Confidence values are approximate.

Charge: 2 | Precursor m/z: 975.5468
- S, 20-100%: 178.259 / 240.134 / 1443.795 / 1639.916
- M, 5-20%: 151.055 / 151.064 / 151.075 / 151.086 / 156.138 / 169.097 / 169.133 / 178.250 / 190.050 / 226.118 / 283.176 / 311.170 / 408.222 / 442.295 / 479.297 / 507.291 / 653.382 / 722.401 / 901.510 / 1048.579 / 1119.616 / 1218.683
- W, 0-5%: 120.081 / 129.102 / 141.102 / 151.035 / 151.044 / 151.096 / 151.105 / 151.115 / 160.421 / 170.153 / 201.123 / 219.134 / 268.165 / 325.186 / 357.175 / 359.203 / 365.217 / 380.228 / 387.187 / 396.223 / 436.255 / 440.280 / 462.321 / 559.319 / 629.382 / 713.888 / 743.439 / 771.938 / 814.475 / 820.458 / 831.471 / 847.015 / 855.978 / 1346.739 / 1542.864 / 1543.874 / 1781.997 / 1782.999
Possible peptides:
- APAAPVPQVAFSAALSLPRS, very strong, 99%
PTMs: none
Molecular formula: C89H144N24O25
Theoretical neutral mass: 1949.0734 Da
Error: +2.9 ppm
Bonds covered: 14 of 19
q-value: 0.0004
Protein: EMILIN-1 (EMILIN1, Q9Y6C2)
Taxon: Homo sapiens
Interpreted peaks: 359.203 [y3], 559.319 [y5], 743.439 [y7], 814.475 [y8], 901.510 [y9], 1048.579 [y10], 1119.616 [y11], 1218.683 [y12], 1346.739 [y13], 1443.795 [y14], 722.401 [y14^2], 1542.864 [y15], 771.938 [y15^2], 1639.916 [y16], 820.458 [y16^2], 855.978 [y17^2], 1781.997 [y18], 169.097 [b2], 240.134 [b3], 311.170 [b4], 408.222 [b5], 507.291 [b6], 831.471 [b9], 713.888 [y14-NH3^2], 151.086 [b2-H2O], 141.102 [a2], 283.176 [a4], 380.228 [a5], 479.297 [a6], 201.123 [int(LS)], 226.118 [int(PQ)], 268.165 [int(APV)], 325.186 [int(VPQ)], 365.217 [int(APVP)], 396.223 [int(PQVA)], 436.255 [int(PAAPV)], 120.081 [imm(F)], 1543.874 [y15+i], 1782.999 [y18+i]

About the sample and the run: The sample was prepared from Homo sapiens. Recorded for this sample: material: brain tumor tissue; clinical group: medulloblastoma; extract: HLA class II immunoprecipitation (Tü39 and L243). Prep note: protease digestion skipped. Fragmentation by HCD; spectra measured on Orbitrap Fusion Lumos.